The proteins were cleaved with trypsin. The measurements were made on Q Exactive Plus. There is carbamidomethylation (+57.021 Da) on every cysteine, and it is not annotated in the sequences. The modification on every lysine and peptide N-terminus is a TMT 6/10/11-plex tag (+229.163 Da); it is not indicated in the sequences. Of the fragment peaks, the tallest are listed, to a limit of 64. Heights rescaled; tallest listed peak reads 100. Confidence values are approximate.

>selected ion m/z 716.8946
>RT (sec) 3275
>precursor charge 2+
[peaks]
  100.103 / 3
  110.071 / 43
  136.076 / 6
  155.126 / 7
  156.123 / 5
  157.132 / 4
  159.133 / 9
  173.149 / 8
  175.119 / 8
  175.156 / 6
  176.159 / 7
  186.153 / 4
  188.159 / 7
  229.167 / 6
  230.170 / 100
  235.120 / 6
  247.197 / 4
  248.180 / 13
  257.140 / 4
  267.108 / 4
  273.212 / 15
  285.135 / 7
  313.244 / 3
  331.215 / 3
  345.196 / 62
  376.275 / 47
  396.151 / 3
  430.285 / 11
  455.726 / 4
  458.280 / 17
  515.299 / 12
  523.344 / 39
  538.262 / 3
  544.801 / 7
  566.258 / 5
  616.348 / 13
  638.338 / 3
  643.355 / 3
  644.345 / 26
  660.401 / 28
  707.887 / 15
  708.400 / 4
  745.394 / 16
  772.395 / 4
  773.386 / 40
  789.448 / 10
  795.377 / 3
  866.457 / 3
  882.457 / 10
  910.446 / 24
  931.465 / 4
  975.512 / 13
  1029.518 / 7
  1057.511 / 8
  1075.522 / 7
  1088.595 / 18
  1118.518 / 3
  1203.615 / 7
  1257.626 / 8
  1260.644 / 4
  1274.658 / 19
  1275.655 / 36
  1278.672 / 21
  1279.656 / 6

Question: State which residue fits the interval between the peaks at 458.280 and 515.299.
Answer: The peaks are 57.019 apart, matching glycine (G) with residue mass 57.021.

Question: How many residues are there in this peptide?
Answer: Residues: 8.

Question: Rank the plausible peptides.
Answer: {"DLGEEHFK": "99%"}

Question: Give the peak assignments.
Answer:
376.28,y1 +K
523.34,y2 +F
660.40,y3 +H
789.45,y4 +E
975.51,y6 +GE
1088.60,y7 +L
544.80,y7++
345.20,b1 +D
458.28,b2 +L
515.30,b3 +G
644.35,b4 +E
773.39,b5 +E
910.45,b6 +H
455.73,b6++
1057.51,b7 +F
430.29,a2
616.35,a4
745.39,a5
1029.52,a7
707.89,precursor-H2O++
257.14,int(HF-CO)
267.11,int(EH)
285.14,int(HF)
396.15,int(EEH)
110.07,imm(H)
230.17,tag ion

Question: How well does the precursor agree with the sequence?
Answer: Taking 716.8955 as the calculated m/z, the error equals -1.2 ppm.